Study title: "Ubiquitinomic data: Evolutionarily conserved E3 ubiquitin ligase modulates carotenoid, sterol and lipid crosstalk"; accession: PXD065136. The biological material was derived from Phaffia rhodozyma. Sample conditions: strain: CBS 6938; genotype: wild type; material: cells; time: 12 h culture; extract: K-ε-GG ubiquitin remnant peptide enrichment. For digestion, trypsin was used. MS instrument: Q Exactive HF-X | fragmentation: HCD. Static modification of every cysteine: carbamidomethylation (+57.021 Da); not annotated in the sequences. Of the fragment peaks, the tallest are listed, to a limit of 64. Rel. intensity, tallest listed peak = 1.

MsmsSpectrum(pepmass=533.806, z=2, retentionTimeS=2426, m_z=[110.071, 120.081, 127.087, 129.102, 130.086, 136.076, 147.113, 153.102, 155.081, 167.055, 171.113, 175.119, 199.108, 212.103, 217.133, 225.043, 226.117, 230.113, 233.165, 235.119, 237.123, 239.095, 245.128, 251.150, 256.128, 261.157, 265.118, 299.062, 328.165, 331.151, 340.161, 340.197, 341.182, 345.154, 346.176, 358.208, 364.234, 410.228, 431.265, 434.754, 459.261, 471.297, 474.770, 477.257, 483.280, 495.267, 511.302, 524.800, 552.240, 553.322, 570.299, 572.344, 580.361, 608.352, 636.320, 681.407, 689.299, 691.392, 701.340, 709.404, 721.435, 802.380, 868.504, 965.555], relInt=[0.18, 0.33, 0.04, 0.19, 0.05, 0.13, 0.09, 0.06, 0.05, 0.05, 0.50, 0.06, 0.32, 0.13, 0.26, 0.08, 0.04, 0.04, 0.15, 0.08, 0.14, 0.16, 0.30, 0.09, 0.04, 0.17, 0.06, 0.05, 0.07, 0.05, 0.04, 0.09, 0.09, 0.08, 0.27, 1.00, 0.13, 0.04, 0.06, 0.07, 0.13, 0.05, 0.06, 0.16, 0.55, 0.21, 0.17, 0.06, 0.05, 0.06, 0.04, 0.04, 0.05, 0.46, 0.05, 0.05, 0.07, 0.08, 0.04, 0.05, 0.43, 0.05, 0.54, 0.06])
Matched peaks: 147.11 is y1, 261.16 is y2, 358.21 is y3, 495.27 is y4, 608.35 is y5, 721.44 is y6, 868.50 is y7, 434.75 is y7^2, 965.56 is y8, 483.28 is y8^2, 199.11 is b2, 346.18 is b3, 459.26 is b4, 572.34 is b5, 709.40 is b6, 129.10 is y1-H2O, 130.09 is y1-NH3, 340.20 is y3-H2O, 341.18 is y3-NH3, 477.26 is y4-H2O, 474.77 is y8-NH3^2, 328.17 is b3-H2O, 691.39 is b6-H2O, 171.11 is a2, 431.27 is a4, 681.41 is a6, 524.80 is prec-H2O^2, 212.10 is internal-PN, 217.13 is internal-PF-CO, 235.12 is internal-HP, 245.13 is internal-PF, 251.15 is internal-IH, 364.23 is internal-IIH, 471.30 is internal-PFII, 511.30 is internal-FIIH, 110.07 is H immonium, 120.08 is F immonium
Assignment: TPFIIHPNK (confident, 99%)
PTMs: none
Theoretical neutral mass: 1065.5971 Da
Backbone bonds with an ion: 8 of 8
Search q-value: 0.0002
Organism: Phaffia rhodozyma
Observed mass: 1065.597 Da
Order not shown by the fragments: none